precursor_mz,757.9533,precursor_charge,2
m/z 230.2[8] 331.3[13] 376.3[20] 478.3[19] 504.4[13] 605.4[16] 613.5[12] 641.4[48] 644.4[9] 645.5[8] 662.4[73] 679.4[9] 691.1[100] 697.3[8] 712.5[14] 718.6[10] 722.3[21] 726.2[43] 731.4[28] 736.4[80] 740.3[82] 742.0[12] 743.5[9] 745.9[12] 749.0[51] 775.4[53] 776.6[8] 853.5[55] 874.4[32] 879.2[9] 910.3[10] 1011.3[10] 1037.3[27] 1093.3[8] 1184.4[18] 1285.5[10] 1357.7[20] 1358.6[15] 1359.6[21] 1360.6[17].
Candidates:
  [TMT6plex]-TFYVIGTQK[TMT6plex] (0.99)
Elemental formula: C66[13C]8H117N13[15N]2O18
Backbone bonds with an ion: 8 of 8
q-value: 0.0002
From protein: FERM domain-containing protein 3 (FRMD3, A2A2Y4)
Residues: 270-278
Stretches of unproven order: none
Fragment matches: 331.3 is b1 | 376.3 is y1 | 478.3 is b2 | 504.4 is y2 | 605.4 is y3 | 613.5 is a3 | 641.4 is b3 | 644.4 is y4-H2O | 662.4 is y4 | 722.3 is b4-H2O | 740.3 is b4 | 749.0 is prec-H2O++ | 775.4 is y5 | 853.5 is b5 | 874.4 is y6

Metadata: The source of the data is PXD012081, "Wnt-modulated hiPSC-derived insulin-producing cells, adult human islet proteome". The sample derives from Homo sapiens. The sample: run type: fraction series; material: hiPSC-derived pancreatic endocrine cells and adult pancreatic islets (mixed in TMT pool); extract: basic pH reversed-phase peptide fraction. Digest: trypsin. The instrument was Orbitrap Fusion, and the fragmentation method was CID. Low-resolution MS/MS; allow 0.5 m/z on fragment masses.